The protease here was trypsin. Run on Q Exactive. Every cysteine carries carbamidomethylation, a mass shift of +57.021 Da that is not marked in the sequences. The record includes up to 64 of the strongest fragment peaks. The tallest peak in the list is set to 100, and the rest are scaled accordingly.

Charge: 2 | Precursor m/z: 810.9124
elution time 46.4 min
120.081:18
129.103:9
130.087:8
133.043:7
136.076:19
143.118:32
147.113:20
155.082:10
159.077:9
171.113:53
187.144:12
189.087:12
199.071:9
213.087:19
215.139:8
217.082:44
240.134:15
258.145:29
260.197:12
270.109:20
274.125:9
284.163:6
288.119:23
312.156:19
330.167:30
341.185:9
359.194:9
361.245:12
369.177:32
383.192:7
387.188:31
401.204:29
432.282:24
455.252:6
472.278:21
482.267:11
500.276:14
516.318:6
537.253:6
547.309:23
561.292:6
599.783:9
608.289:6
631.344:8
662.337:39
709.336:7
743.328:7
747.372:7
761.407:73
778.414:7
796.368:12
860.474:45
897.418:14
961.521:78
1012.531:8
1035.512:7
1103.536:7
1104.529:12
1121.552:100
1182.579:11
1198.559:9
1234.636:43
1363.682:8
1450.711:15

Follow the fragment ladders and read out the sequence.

In neutral form, the 2+ precursor at m/z 810.9124 has a mass of 1619.810 Da.

The y ladder begins at 19.018 (water plus a proton) and is read from the C-terminus:
y1 147.113: +128.095 = K
y2 260.197: +113.084 = L/I
y3 361.245: +101.048 = T
y4 432.282: +71.037 = A
y5 547.309: +115.027 = D
y6 662.337: +115.028 = D
y7 761.407: +99.070 = V
y8 860.474: +99.067 = V
y9 961.521: +101.047 = T
y10 1121.552: +160.031 = C(+57.02)
y11 1234.636: +113.084 = L/I
y12 1363.682: +129.046 = E
y13 1450.711: +87.029 = S
Gap from the last y ion to MH+: 170.11 = a gap, perhaps A + V, or G + L/I

For the b series, read from the N-terminus and start from a proton (1.007):
b2 171.113: +170.106 = a gap, perhaps A + V, or G + L/I
b3 258.145: +87.032 = S
b4 387.188: +129.043 = E
b5 500.276: +113.088 = L/I

Partial sequence: [gap 170.106]SELCTVVDDATLK. I and L are not distinguished.

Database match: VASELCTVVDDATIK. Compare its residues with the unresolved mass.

VA accounts for the 170.106 gap (calc. 170.106).
Calculated mass 1619.808 Da; observed 1619.810 Da.

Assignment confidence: very strong
Peak labels:
147.11: y1 +K
260.20: y2 +I
361.25: y3 +T
432.28: y4 +A
547.31: y5 +D
662.34: y6 +D
761.41: y7 +V
860.47: y8 +V
961.52: y9 +T
1121.55: y10 +C
1234.64: y11 +L
1363.68: y12 +E
1450.71: y13 +S
171.11: b2 +VA
258.15: b3 +S
387.19: b4 +E
500.28: b5 +L
129.10: y1-H2O
130.09: y1-NH3
1103.54: y10-H2O
1104.53: y10-NH3
240.13: b3-H2O
369.18: b4-H2O
482.27: b5-H2O
143.12: a2
359.19: a4
472.28: a5
159.08: int. AS
187.14: int. TI-CO
189.09: int. SE-CO
199.07: int. SE-H2O
215.14: int. TI
217.08: int. SE
270.11: int. ASE-H2O
274.13: int. LC
288.12: int. ASE
312.16: int. SEL-H2O
330.17: int. SEL
401.20: int. ASEL
133.04: immonium C(cam)